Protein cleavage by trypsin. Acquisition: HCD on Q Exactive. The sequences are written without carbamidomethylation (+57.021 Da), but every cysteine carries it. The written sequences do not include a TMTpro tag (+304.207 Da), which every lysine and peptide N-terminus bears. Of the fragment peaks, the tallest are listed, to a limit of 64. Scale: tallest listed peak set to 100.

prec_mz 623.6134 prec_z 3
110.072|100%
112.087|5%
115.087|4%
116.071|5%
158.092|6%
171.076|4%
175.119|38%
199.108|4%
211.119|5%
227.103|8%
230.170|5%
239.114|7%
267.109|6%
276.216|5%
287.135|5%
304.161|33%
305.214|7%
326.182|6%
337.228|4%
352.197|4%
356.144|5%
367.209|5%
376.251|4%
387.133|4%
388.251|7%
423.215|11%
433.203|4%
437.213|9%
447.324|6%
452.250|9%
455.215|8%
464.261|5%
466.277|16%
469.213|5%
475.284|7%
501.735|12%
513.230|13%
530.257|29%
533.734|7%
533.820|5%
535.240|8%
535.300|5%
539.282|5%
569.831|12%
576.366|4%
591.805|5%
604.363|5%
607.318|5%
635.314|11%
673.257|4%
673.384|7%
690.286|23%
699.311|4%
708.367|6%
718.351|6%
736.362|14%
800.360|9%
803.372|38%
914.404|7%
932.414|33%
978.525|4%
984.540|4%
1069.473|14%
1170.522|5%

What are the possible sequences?
M(+15.99)SCTHELCPEER [99%]

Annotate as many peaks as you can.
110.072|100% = immonium H
112.087|5% = immonium R-NH3
115.087|4% = ?
116.071|5% = ?
158.092|6% = y1-NH3
171.076|4% = ?
175.119|38% = y1
199.108|4% = int(PE-CO)
211.119|5% = int(TH-CO)
227.103|8% = int(PE)
230.170|5% = ?
239.114|7% = int(TH)
267.109|6% = int(HE)
276.216|5% = ?
287.135|5% = y2-NH3
304.161|33% = y2
305.214|7% = tag ion
326.182|6% = ?
337.228|4% = ?
352.197|4% = ?
356.144|5% = int(PEE)
367.209|5% = ?
376.251|4% = ?
387.133|4% = int(CPE)
388.251|7% = ?
423.215|11% = ?
433.203|4% = y3
437.213|9% = ?
447.324|6% = ?
452.250|9% = b1
455.215|8% = ?
464.261|5% = ?
466.277|16% = ?
469.213|5% = b5²⁺
475.284|7% = b2-CH4SO
501.735|12% = ?
513.230|13% = y4-NH3
530.257|29% = y4
533.734|7% = b6²⁺
533.820|5% = ?
535.240|8% = y8²⁺
535.300|5% = ?
539.282|5% = b2
569.831|12% = ?
576.366|4% = ?
591.805|5% = ?
604.363|5% = ?
607.318|5% = ?
635.314|11% = b3-CH4SO
673.257|4% = y5-NH3
673.384|7% = ?
690.286|23% = y5
699.311|4% = b3
708.367|6% = ?
718.351|6% = ?
736.362|14% = b4-CH4SO
800.360|9% = b4
803.372|38% = y6
914.404|7% = y7-H2O
932.414|33% = y7
978.525|4% = ?
984.540|4% = ?
1069.473|14% = y8
1170.522|5% = y9